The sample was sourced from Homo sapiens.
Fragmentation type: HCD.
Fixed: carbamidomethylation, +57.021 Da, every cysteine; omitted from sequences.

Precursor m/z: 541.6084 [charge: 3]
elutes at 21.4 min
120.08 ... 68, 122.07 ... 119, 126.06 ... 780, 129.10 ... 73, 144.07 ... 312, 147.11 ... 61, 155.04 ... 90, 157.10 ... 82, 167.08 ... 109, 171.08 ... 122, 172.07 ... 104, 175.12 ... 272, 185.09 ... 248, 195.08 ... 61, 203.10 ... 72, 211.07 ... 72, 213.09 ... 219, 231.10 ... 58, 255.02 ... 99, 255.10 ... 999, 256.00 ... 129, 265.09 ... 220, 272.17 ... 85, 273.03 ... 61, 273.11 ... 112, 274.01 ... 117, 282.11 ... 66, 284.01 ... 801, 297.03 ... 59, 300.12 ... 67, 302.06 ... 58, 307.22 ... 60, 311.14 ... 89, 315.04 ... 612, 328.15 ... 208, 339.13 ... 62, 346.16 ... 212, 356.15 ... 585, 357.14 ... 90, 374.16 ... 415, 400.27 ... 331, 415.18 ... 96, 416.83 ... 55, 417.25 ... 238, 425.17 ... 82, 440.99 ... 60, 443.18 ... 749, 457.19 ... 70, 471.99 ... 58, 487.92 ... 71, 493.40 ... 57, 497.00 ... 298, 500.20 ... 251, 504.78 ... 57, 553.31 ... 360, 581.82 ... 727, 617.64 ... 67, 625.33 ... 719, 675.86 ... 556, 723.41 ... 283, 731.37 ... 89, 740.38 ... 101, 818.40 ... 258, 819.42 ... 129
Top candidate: [Acetyl]-TETSGPERPPEKPR
Posterior probability: 0.99
Elemental formula: C68H111N21O25 | Mass error: -1.6 ppm | Explained intensity: 54% | Bond coverage: 10 of 13 | Protein: Huntingtin-interacting protein K (HYPK, Q9NX55) | Position in protein: 13-26 | Taxon: Homo sapiens | Neutral mass: 1621.803 Da | Residues the ladder does not order: E7-R8, P9-E11
Ions assigned:
144.07 b1
175.12 y1
203.10 int(ET-CO)
213.09 int(ET-H2O)
231.10 int(ET)
255.10 b2-H2O
272.17 y2
273.11 b2
346.16 a3
356.15 b3-H2O
374.16 b3
400.27 y3
443.18 b4-H2O
500.20 b5-H2O
504.78 y8++
553.31 y9++
581.82 y10++
625.33 y11++
675.86 y12++
723.41 y6
731.37 y13-H2O++
740.38 y13++